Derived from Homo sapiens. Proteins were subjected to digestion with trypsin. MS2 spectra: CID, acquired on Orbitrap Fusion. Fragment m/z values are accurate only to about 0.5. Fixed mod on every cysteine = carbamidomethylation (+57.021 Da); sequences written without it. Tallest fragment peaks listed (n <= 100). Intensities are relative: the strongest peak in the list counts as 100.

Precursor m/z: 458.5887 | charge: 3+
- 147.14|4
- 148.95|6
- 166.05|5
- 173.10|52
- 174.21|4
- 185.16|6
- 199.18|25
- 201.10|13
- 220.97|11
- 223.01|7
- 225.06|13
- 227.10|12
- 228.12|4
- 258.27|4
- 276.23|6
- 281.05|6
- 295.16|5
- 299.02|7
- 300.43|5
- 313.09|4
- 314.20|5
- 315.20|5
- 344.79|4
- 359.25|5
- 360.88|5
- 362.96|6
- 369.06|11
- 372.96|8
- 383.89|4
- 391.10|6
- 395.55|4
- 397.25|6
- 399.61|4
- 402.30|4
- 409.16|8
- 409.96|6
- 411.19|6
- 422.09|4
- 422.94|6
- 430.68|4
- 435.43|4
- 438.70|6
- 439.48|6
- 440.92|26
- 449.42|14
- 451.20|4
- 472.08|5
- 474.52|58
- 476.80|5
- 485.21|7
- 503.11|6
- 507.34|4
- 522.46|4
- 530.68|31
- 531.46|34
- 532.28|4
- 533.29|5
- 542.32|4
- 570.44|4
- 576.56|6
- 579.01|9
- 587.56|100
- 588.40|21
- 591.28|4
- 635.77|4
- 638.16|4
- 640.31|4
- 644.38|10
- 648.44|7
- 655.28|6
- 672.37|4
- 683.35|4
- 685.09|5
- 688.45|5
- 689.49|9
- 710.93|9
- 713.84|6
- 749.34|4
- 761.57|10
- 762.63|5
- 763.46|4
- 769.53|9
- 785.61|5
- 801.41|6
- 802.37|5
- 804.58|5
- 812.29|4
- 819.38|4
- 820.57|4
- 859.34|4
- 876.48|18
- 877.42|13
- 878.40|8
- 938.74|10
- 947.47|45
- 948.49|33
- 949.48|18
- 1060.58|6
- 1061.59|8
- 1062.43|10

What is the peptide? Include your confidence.
- SLLLADLDKEEK 0.99

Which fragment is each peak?
y(1) = 147.14, a(2) = 173.10, b(2) = 201.10, y(2) = 276.23, b(3) = 314.20, b(4)-H2O = 409.16, y(8)^2+ = 474.52, y(9)^2+ = 530.68, y(4) = 533.29, y(10)^2+ = 587.56, y(5) = 648.44, y(6) = 761.57, y(6) isotope = 762.63, y(7) = 876.48, y(7) isotope = 877.42, y(8) = 947.47, y(8) isotope = 948.49, y(9) = 1060.58

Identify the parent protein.
Adenomatous polyposis coli protein (APC, P25054), residues 142 to 153.

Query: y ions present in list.
y1, y2, y4, y5, y6, y7, y8, y9 and y10.

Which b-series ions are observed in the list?
b2 and b3.